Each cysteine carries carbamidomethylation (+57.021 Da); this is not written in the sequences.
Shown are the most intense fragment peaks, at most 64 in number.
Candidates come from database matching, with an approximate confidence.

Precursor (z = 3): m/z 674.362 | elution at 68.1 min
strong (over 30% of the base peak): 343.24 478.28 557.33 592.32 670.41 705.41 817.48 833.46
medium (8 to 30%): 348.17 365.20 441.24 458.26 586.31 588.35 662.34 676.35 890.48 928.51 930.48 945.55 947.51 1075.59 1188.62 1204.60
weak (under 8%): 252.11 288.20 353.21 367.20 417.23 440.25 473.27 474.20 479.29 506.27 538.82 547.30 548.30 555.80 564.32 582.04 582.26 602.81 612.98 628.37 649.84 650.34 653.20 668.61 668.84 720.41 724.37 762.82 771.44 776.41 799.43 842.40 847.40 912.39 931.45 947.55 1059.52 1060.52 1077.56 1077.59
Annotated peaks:
343.24 y3
458.26 y4
557.33 y5
670.41 y6
817.48 y7
945.55 y8
473.27 y8++
1188.62 y11
252.11 b2
365.20 b3
478.28 b4
592.32 b5
705.41 b6
353.21 b6++
833.46 b7
417.23 b7++
890.48 b8
947.51 b9
1204.60 b11
602.81 b11++
676.35 b12++
440.25 y4-H2O
441.24 y4-NH3
928.51 y8-NH3
586.31 y11-NH3++
649.84 y12-H2O++
650.34 y12-NH3++
348.17 b3-NH3
930.48 b9-NH3
1059.52 b10-NH3
724.37 b13-NH3++
1060.52 b10-NH3 iso1
Candidate peptides: {"NHILNLQGGEQFLVDPVK": "99%"}
Modifications: none
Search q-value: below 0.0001

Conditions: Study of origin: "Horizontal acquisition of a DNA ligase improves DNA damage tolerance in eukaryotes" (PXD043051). This sample is of Adineta vaga origin. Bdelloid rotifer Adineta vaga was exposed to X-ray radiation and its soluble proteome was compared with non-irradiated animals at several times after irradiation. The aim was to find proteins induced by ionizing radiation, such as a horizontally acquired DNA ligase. Conditions of this sample: material: whole animal soluble protein extract. The proteins underwent trypsin digestion. Tandem mass spectra were obtained on timsTOF Pro.